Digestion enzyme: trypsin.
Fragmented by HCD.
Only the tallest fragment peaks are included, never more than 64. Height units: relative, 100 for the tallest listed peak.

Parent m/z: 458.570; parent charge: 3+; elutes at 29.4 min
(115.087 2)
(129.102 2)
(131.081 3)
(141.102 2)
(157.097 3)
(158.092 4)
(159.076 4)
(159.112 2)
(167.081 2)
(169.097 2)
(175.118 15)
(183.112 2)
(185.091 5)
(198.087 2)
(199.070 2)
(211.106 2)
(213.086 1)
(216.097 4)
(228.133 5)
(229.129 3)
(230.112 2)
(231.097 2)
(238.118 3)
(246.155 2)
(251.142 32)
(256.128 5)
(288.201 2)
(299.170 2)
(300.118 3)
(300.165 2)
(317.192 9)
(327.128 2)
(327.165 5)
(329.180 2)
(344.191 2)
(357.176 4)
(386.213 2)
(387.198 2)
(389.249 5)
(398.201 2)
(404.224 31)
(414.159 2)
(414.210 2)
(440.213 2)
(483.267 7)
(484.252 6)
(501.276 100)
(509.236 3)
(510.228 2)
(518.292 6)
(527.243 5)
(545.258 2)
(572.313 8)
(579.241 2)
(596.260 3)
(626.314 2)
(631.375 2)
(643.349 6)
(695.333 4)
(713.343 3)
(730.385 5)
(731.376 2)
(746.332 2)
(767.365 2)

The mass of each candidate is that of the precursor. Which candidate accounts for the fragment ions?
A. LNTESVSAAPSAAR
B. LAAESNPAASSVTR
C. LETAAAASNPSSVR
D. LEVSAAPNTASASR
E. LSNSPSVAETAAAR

LNTESVSAAPSAAR (A). b and y ions with a match: 12 for A, 1 for B, 1 for C, 1 for D and 3 for E.

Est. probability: 99%
Annotated peaks: 131.081 int. SA-28, 141.102 int. AP-28, 157.097 int. PS-28, 158.092 y1-17, 159.076 int. SA, 167.081 int. PS-18, 169.097 int. AP, 175.118 y1, 185.091 int. PS, 198.087 int. NT-18, 211.106 b2-17, 213.086 int. TE-18, 216.097 int. NT, 228.133 b2, 229.129 y2-17, 230.112 int. SAA, 231.097 int. TE, 238.118 int. APS-18, 246.155 y2, 251.142 y5^2, 256.128 int. APS, 300.165 y3-17, 317.192 y3, 327.165 int. SAAP, 329.180 b3, 386.213 y4-18, 387.198 y4-17, 404.224 y4, 440.213 b4-18, 483.267 y5-18, 484.252 y5-17, 501.276 y5, 527.243 b5-18, 545.258 b5, 572.313 y6, 626.314 b6-18, 643.349 y7, 713.343 b7-18, 730.385 y8